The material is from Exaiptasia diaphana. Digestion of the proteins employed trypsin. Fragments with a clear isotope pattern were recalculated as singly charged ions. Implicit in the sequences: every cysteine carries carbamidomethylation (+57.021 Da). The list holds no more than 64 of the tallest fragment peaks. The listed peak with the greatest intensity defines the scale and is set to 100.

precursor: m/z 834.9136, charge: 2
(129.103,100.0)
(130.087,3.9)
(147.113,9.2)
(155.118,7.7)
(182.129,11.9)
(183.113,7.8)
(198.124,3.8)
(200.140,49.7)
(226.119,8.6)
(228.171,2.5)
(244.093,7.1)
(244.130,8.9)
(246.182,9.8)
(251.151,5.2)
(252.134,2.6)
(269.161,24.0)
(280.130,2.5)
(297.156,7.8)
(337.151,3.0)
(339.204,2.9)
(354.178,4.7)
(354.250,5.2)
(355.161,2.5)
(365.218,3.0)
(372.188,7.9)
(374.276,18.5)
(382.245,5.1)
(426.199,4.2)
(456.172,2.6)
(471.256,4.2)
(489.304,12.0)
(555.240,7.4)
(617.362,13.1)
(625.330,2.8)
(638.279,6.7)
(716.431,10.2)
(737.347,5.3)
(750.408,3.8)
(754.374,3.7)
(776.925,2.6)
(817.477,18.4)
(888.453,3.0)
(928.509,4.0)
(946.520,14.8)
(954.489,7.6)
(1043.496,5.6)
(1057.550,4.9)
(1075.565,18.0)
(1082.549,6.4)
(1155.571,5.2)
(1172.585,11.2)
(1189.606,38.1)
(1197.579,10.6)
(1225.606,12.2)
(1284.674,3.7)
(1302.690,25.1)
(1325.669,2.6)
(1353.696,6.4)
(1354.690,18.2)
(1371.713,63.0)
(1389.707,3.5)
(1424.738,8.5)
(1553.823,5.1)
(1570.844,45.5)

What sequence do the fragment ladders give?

Since the precursor at m/z 834.9136 has charge 2+, its neutral mass is 1667.813 Da.

y series, C-terminal end first, starting from the mass of water plus a proton (19.018):
y1 147.113: +128.095 = K
y2 246.182: +99.069 = V
y3 374.276: +128.094 = K
y4 489.304: +115.028 = D
y5 617.362: +128.058 = Q
y6 716.431: +99.069 = V
y7 817.477: +101.046 = T
y8 946.520: +129.043 = E
y9 1075.565: +129.045 = E
y10 1189.606: +114.041 = N
y11 1302.690: +113.084 = L/I
Between the last y ion and the whole peptide (MH+): 366.13 = a gap that this step does not resolve

Combined: <gap 366.13>LNEETVQDKVK. These steps give only the mass of each gap. L = Leu or Ile.

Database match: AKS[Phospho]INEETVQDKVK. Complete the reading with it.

Gap 366.13 -> AKS[Phospho] (366.130)
Its calculated mass is 1667.813 Da, and the precursor gives 1667.813.

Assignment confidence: secure, 99%
Ions assigned: 129.10 y(1)-18, 130.09 y(1)-17, 147.11 y(1), 182.13 b(2)-18, 183.11 b(2)-17, 200.14 b(2), 228.17 y(2)-18, 244.09 int(NE), 244.13 int(DK), 246.18 y(2), 269.16 b(3)-98, 372.19 int(QDK), 374.28 y(3), 382.25 b(4)-98, 471.26 int(VQDK), 489.30 y(4), 617.36 y(5), 625.33 b(6)-98, 716.43 y(6), 750.41 y(13)-98^2, 754.37 b(7)-98, 817.48 y(7), 928.51 y(8)-18, 946.52 y(8), 954.49 b(9)-98, 1057.55 y(9)-18, 1075.57 y(9), 1082.55 b(10)-98, 1172.59 y(10)-17, 1189.61 y(10), 1197.58 b(11)-98, 1284.67 y(11)-18, 1302.69 y(11), 1325.67 b(12)-98, 1371.71 y(12)-98, 1424.74 b(13)-98